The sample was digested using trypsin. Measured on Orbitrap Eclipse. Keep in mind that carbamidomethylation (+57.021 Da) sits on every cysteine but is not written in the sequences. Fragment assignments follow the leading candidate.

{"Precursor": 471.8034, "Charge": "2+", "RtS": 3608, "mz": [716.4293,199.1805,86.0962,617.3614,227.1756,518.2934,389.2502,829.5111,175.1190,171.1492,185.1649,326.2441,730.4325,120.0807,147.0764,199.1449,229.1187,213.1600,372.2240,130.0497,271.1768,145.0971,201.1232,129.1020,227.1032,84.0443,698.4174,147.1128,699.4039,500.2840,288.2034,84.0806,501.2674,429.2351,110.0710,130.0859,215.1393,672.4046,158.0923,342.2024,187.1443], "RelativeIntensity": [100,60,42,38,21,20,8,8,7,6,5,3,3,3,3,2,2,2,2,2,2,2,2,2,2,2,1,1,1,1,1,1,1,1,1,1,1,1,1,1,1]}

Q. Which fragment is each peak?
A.
  175.12 y1
  288.20 y2
  389.25 y3
  518.29 y4
  617.36 y5
  716.43 y6
  829.51 y7
  227.18 b2
  326.24 b3
  158.09 y1-17
  271.18 y2-17
  372.22 y3-17
  500.28 y4-18
  501.27 y4-17
  698.42 y6-18
  699.40 y6-17
  199.18 a2
  171.15 internal VV-28
  185.16 internal IV-28
  187.14 internal TL-28
  199.14 internal VV
  201.12 internal VE-28
  213.16 internal IV
  215.14 internal TL
  229.12 internal VE
  429.24 internal VVET
  84.04 immonium E-18
  86.10 immonium L/I

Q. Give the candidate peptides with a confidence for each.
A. LIVVETLR
Posterior probability: 0.99
Lower-ranked matches: nothing close